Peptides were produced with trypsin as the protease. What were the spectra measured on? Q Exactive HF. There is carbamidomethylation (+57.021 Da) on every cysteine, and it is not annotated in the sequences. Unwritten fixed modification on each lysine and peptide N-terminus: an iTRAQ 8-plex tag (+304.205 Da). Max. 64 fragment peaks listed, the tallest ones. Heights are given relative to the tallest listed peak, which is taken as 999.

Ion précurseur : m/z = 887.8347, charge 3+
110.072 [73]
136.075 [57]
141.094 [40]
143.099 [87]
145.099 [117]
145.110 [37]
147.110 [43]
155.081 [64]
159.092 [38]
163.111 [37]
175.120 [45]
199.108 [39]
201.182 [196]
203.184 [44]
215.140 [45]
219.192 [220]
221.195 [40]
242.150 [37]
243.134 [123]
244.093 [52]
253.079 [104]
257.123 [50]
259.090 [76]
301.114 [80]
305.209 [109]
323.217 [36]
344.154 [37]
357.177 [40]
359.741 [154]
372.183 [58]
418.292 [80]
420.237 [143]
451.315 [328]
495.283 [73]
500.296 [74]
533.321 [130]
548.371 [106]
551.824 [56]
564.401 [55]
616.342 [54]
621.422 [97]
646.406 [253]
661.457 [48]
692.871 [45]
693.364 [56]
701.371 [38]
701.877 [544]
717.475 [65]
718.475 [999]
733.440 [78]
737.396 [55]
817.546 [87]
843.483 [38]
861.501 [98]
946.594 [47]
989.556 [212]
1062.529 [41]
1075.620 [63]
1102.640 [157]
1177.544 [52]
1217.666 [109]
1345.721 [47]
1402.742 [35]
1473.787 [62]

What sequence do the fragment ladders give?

The precursor sits at m/z 887.8347 with charge 3+, so the neutral mass is 2660.482 Da.

Stepping through the y ions from the C-terminus, beginning from water plus a proton (19.018):
y1 451.315: +432.297 = K(+304.21)
y2 564.401: +113.086 = L/I
y3 621.422: +57.021 = G
y4 718.475: +97.053 = P
y5 817.546: +99.071 = V
y6 946.594: +129.048 = E
y7 1075.620: +129.026 = E
Subtracting the last y ion from MH+: 1585.87 = an unresolved gap

Beginning at a proton (1.007), read the b ions from the N-terminus:
b1 420.237: +419.230 = D with the terminal +304.21
b2 533.321: +113.084 = L/I
b3 646.406: +113.085 = L/I
b4 733.440: +87.034 = S
b5 861.501: +128.061 = Q
b6 989.556: +128.055 = Q
b7 1102.640: +113.084 = L/I
b8 1217.666: +115.026 = D
b9 1345.721: +128.055 = Q
b10 1402.742: +57.021 = G
b11 1473.787: +71.045 = A

Between the cleavages of b 1473.787 and y 1075.620, by the precursor mass: 113.09 = L/I

Spectrum assigned to DLLSQQIDQGALEEVPGLK (calc. 2660.485 Da). The steps do not tell L from I, so the letters chosen there are not shown by the ladders.

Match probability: 99%
Assigned peaks:
mz,ion
155.081,internal-PG
215.140,internal-LE-CO
242.150,internal-QI
243.134,internal-LE
244.093,internal-DQ
257.123,internal-QQ
259.090,internal-EE
301.114,internal-DQG
344.154,internal-SQQ
357.177,internal-QID
359.741,y4^2
420.237,b1
451.315,y1
533.321,b2
564.401,y2
621.422,y3
646.406,b3
718.475,y4
733.440,b4
817.546,y5
843.483,b5-H2O
861.501,b5
946.594,y6
989.556,b6
1075.620,y7
1102.640,b7
1217.666,b8
1345.721,b9
1402.742,b10
1473.787,b11